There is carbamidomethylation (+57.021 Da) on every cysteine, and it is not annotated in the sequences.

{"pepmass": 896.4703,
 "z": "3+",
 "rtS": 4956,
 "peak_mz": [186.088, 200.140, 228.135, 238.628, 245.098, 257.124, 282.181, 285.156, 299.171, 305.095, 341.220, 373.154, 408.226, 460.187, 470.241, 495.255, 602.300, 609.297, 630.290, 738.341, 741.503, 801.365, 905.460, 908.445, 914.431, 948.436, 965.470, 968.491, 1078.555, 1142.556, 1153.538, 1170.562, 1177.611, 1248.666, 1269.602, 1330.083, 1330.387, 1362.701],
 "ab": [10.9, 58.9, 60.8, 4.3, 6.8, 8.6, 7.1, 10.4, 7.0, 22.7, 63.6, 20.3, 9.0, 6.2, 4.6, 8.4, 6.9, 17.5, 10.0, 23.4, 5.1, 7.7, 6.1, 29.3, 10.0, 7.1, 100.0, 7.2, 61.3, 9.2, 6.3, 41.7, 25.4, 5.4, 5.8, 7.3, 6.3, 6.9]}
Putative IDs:
1. NLLPM(+15.99)QSGIGNIANAVIGGLENSNFK 0.90
Molecular formula: C116H191N33O38S; Matched intensity: 78%; Bonds covered: 12 of 25; Source protein: Acetyl-CoA hydrolase (SMACR_09176, A0A8S8ZFY2); Residues: 274-299; Species: Sordaria macrospora; Observed mass: 2686.389 Da
Peak annotations:
186.09  AN internal
200.14  a2
228.14  b2
245.10  PM(+15.99) internal
257.12  ANA internal
285.16  IGN internal
299.17  NIA internal
341.22  b3
373.15  PM(+15.99)Q internal
408.23  y3
460.19  PM(+15.99)QS internal
495.26  y4
609.30  y5
630.29  PM(+15.99)QSGI internal
738.34  y6
908.45  y8
948.44  y9-NH3
965.47  y9
1078.56  y10
1177.61  y11
1248.67  y12
1362.70  y13

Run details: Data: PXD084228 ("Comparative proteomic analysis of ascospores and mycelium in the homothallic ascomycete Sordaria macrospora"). Source organism: Sordaria macrospora. Enzyme: trypsin. MS instrument: Q Exactive HF | fragmentation: HCD.